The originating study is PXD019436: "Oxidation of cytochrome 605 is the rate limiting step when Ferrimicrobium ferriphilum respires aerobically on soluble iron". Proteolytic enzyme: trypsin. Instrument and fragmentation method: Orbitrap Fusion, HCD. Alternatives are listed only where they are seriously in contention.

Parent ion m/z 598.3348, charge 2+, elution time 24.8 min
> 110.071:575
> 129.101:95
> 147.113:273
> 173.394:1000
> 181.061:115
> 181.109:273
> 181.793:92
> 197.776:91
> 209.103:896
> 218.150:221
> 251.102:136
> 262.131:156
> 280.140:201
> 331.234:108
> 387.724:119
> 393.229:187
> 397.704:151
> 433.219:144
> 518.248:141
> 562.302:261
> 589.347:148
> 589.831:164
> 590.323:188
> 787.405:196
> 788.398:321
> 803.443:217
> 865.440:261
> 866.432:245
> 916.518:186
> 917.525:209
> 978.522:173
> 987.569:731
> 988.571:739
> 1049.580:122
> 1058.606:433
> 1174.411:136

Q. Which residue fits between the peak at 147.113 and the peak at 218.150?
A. Subtraction gives 71.037, which matches the residue mass of alanine (A) (71.037).

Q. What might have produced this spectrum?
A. HAALQIC[+57.0215]ALAK, 0.99

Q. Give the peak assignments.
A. imm. H at 110.071 | y1-H2O at 129.101 | y1 at 147.113 | a2 at 181.109 | b2 at 209.103 | y2 at 218.150 | b3-H2O at 262.131 | b3 at 280.140 | y3 at 331.234 | b4 at 393.229 | b7++ at 397.704 | b8++ at 433.219 | y5 at 562.302 | parent-NH3++ at 589.831 | y7 at 803.443 | b8 at 865.440 | y8 at 916.518 | y8 iso1 at 917.525 | b9 at 978.522 | y9 at 987.569 | y9 iso1 at 988.571 | y10 at 1058.606

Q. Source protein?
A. NADH:ubiquinone reductase (non-electrogenic) (FEAC_06080, A0A0D8FW41), residues 341 to 351.

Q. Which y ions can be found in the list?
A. y1, y2, y3, y5, y7, y8, y9 and y10.

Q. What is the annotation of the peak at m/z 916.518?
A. That's y8 at m/z 916.518, in other words the last 8 residues (LQICALAK), charge 1+.

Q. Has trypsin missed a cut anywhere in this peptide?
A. No site was missed.